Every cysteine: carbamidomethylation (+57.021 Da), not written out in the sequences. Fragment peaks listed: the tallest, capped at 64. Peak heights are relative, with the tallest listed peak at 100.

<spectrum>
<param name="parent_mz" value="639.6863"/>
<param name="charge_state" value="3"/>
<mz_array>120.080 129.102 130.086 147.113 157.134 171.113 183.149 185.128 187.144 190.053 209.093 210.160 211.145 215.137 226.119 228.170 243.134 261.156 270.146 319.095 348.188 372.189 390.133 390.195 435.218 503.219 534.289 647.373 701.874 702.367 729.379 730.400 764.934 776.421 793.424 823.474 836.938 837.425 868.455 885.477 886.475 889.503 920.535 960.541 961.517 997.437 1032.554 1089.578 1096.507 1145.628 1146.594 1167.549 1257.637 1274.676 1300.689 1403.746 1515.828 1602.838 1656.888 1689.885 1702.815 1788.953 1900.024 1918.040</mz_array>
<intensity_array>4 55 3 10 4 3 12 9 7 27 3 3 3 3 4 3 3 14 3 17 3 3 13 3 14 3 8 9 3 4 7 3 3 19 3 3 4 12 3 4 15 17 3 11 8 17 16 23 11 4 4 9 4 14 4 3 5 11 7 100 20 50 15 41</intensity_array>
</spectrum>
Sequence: KVSSLQEIFRPLEENK
Probability: 99%
Lower-ranked matches: none
Calculated mass: 1916.0367 Da | Mass error: +0.2 ppm | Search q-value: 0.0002 | Neutral mass: 1916.037 Da
Assigned peaks:
* 147.113 = y(1)
* 261.156 = y(2)
* 390.195 = y(3)
* 729.379 = y(6)
* 885.477 = y(7)
* 1145.628 = y(9)
* 1274.676 = y(10)
* 701.874 = y(11)++
* 1515.828 = y(12)
* 1602.838 = y(13)
* 1689.885 = y(14)
* 1788.953 = y(15)
* 228.170 = b(2)
* 1032.554 = b(9)
* 1656.888 = b(14)
* 129.102 = y(1)-H2O
* 130.086 = y(1)-NH3
* 372.189 = y(3)-H2O
* 868.455 = y(7)-NH3
* 1257.637 = y(10)-NH3
* 793.424 = y(13)-NH3++
* 836.938 = y(14)-NH3++
* 886.475 = y(15)-NH3++
* 210.160 = b(2)-H2O
* 211.145 = b(2)-NH3
* 215.137 = internal-EI-CO
* 243.134 = internal-EI
* 120.080 = imm(F)

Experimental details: Species listed for the study: Spodoptera frugiperda and Trichoplusia ni. Sample conditions: strain: High Five; material: cells; extract: tryptic peptides, high pH reversed-phase prefractionated; method: MaxQuant Andromeda peak list, HCD FTMS. enzyme=trypsin. Where isotope peaks gave a fragment's charge, it was converted to its singly charged m/z.